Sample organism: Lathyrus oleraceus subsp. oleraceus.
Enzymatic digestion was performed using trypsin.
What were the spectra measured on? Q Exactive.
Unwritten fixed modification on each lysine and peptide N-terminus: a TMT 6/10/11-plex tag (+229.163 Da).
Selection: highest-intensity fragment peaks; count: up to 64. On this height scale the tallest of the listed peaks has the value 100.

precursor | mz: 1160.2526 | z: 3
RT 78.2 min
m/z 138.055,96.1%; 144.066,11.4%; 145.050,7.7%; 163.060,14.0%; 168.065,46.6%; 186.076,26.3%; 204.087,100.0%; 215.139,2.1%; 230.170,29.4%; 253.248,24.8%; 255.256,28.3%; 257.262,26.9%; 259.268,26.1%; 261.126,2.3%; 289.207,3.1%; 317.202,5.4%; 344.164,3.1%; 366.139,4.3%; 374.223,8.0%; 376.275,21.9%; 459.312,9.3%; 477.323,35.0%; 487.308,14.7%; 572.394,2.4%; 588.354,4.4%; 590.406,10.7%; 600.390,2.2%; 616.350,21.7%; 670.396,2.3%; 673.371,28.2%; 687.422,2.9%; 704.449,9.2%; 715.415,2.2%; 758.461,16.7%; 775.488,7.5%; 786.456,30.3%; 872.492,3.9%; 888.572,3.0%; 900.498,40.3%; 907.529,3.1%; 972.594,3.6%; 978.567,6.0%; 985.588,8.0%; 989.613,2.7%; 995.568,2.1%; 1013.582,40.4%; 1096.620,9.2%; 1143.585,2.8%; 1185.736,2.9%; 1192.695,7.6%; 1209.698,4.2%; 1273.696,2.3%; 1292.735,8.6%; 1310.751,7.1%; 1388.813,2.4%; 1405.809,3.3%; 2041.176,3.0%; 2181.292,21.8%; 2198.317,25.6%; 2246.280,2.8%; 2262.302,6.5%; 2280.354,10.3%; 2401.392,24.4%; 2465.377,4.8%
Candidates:
1) SGLEGLNLM(+15.99)LTLAN(+1216.42)ITK, probability 90%
Intensity explained: 73%
Cleavages seen: 15 of 16
Source protein: p54 protein (p54, O49927)
Protein positions: 317-333
Residues whose order the peaks leave open: M9-L10
Ions assigned: 138.055 [oxonium HexNAc fragment], 144.066 [oxonium HexNAc fragment], 168.065 [oxonium HexNAc-2H2O], 186.076 [oxonium HexNAc-H2O], 204.087 [oxonium HexNAc], 215.139 [internal-LT], 230.170 [cleaved tag], 261.126 [internal-LM(+15.99)], 289.207 [a1], 317.202 [b1], 366.139 [oxonium HexHexNAc], 374.223 [b2], 376.275 [y1], 459.312 [a3], 477.323 [y2], 487.308 [b3], 572.394 [y3-H2O], 588.354 [a4], 590.406 [y3], 616.350 [b4], 673.371 [b5], 687.422 [y4-NH3], 704.449 [y4], 758.461 [y5-NH3], 775.488 [y5], 786.456 [b6], 888.572 [y6], 900.498 [b7], 972.594 [y7-NH3], 985.588 [a8], 989.613 [y7], 995.568 [b8-H2O], 1013.582 [b8], 1096.620 [b9-CH4SO], 1143.585 [b9-NH3], 1185.736 [y9-CH4SO], 1209.698 [b10-CH4SO], 1273.696 [b10], 1310.751 [b11-CH4SO], 2262.302 [Y0], 2465.377 [Y1]